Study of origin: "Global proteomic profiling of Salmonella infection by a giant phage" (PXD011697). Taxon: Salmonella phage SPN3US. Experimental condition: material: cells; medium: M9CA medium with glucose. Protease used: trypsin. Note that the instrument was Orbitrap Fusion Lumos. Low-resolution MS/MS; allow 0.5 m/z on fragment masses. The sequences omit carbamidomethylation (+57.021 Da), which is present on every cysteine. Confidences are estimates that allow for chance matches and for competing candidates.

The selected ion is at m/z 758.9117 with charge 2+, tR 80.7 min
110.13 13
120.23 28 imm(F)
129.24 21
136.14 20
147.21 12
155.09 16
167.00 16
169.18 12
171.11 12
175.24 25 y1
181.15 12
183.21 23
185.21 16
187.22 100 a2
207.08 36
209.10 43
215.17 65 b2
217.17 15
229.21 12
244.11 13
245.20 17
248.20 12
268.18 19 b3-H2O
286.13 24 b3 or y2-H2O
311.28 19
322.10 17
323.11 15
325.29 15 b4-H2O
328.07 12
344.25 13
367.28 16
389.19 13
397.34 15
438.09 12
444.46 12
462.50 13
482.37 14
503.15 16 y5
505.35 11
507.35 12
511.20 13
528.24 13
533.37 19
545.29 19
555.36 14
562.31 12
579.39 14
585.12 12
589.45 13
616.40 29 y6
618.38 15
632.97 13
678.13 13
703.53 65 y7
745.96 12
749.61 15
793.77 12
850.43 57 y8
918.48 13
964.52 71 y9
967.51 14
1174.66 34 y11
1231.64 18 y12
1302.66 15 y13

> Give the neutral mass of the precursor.
Subtract 1.00728 from the m/z and multiply the result by 2: 1515.809 Da.

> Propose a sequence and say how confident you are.
TLAGPLNFSLAAGER (near certain)

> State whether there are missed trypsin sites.
No, none.

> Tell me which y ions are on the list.
y1, y5, y6, y7, y8, y9, y11, y12 and y13.

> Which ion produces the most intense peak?
mz=187.22; ion=a2; description=the first 2 residues (TL), charge 1+, minus CO

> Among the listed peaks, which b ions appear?
b2.